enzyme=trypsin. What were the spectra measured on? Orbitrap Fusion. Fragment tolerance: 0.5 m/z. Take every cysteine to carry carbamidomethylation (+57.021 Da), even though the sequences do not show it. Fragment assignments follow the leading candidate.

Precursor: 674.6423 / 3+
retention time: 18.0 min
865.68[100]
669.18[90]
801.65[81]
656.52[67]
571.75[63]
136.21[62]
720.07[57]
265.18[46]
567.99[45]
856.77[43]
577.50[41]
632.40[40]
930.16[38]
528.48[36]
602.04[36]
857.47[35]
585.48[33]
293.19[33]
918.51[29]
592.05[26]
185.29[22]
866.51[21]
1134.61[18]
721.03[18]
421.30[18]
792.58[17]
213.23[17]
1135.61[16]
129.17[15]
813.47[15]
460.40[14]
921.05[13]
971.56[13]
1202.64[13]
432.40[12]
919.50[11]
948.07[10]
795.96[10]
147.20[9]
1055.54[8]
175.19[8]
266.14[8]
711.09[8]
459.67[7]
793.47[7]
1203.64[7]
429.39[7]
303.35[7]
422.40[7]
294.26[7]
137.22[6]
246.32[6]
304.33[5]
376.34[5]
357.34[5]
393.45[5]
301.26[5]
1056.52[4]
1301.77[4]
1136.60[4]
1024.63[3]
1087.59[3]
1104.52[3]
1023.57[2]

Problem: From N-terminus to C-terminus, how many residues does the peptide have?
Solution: 16 residues long.

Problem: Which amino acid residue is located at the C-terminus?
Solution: That is lysine (K).

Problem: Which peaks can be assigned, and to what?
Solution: y1-H2O 129.17 | Y immonium 136.21 | y1 147.20 | a2 265.18 | b2 293.19 | y2 303.35 | b3 421.30 | b3 isotope 422.40 | y3 432.40 | y8 2+ 459.67 | y9 2+ 528.48 | y14 3+ 577.50 | y10 2+ 602.04 | y12-H2O 2+ 711.09 | y12 2+ 720.07 | y13-H2O 2+ or a6 792.58 | b13 2+ 795.96 | y13 2+ 801.65 | y14 2+ 865.68 | y8 918.51 | y8 isotope 919.50 | y15-H2O 2+ 921.05 | y15 2+ 930.16 | y9 1055.54 | y9 isotope 1056.52 | b8-NH3 1087.59 | b8 1104.52 | y10 1202.64 | y10 isotope 1203.64 | y11 1301.77

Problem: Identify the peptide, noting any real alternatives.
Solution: {"YEQYHVFHGGNEEERK": "firm"}

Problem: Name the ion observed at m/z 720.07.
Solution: The signal at m/z 720.07 is annotated y12 2+: the last 12 residues (HVFHGGNEEERK), charge 2+.